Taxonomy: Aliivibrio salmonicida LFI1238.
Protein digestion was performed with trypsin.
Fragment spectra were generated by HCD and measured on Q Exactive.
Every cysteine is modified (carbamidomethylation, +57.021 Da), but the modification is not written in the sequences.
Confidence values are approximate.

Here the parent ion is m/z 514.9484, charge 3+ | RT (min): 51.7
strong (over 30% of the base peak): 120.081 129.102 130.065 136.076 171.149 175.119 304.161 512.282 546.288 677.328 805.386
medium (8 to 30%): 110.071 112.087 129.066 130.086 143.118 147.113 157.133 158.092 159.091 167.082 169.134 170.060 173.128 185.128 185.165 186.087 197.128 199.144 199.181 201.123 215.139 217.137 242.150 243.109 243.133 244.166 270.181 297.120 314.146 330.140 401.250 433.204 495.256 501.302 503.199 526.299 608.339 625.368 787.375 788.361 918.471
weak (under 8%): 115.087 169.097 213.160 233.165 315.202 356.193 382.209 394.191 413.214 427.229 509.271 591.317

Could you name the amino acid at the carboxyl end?
The residue is arginine (R).

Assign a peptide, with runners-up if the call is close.
VVANQIIQMLEER [0.99]

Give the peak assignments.
171.15 -> a2, 175.12 -> y1, 805.39 -> y6, 677.33 -> y5, 304.16 -> y2, 512.28 -> b5, 546.29 -> y4, 314.15 -> int ANQ, 433.20 -> y3, 199.14 -> b2, 918.47 -> y7, 788.36 -> y6-17, 243.11 -> int NQ, 242.15 -> int QI, 186.09 -> int AN, 787.38 -> y6-18, 243.13 -> int LE, 158.09 -> y1-17, 625.37 -> b6, 495.26 -> b5-17, 215.14 -> int LE-28, 112.09 -> Imm-R-17, 608.34 -> b6-17, 270.18 -> b3, 413.21 -> int VANQ, 356.19 -> int NQI, 394.19 -> y6-18(2+), 509.27 -> p-17(3+), 427.23 -> int ANQI